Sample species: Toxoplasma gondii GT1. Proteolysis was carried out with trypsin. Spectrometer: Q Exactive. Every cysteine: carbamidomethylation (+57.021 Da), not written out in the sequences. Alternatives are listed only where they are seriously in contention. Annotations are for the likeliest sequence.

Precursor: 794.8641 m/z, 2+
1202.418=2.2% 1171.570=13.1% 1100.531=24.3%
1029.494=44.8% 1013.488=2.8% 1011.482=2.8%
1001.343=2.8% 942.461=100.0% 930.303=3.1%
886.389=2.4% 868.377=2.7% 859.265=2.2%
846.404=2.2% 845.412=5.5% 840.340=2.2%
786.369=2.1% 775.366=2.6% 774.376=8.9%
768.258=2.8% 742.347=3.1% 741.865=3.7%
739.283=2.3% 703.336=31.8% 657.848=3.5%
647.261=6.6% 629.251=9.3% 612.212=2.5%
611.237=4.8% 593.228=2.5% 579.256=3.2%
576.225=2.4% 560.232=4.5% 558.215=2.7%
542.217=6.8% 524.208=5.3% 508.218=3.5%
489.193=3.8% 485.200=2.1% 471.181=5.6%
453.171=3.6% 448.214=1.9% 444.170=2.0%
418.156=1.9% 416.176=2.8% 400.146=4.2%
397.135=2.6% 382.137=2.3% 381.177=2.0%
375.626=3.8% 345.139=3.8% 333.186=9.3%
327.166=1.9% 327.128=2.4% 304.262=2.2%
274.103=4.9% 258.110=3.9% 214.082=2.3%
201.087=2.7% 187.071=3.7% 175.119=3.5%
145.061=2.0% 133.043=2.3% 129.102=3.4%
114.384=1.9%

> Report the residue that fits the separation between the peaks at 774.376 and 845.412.
gap=71.036; residue=alanine (A); residue mass=71.037

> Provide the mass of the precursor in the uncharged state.
Applying (m/z − 1.00728) × 2 yields 1587.714 Da.

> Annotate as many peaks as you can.
b2 145.061, y1 175.119, internal GE 187.071, internal EA 201.087, b3-H2O 214.082, internal GEA 258.110, internal SGE 274.103, internal AASP 327.166, y3 333.186, internal SGEA 345.139, b5-H2O 400.146, b5 418.156, y4 448.214, b6-H2O 471.181, b6 489.193, b7-H2O 542.217, b7 560.232, b8-H2O 629.251, b8 647.261, y7 703.336, y8 774.376, y9 845.412, b11-H2O 868.377, b11 886.389, y10 942.461, y11-H2O 1011.482, y11 1029.494, y12 1100.531, y13 1171.570

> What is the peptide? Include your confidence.
GSSGEAASPAAPSADASR
Match probability: 0.99

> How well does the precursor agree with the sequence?
Calc. m/z 794.8635, error +0.7 ppm.

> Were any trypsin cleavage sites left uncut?
No, none.

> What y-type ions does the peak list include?
y1, y3, y4, y7, y8, y9, y10, y11, y12 and y13.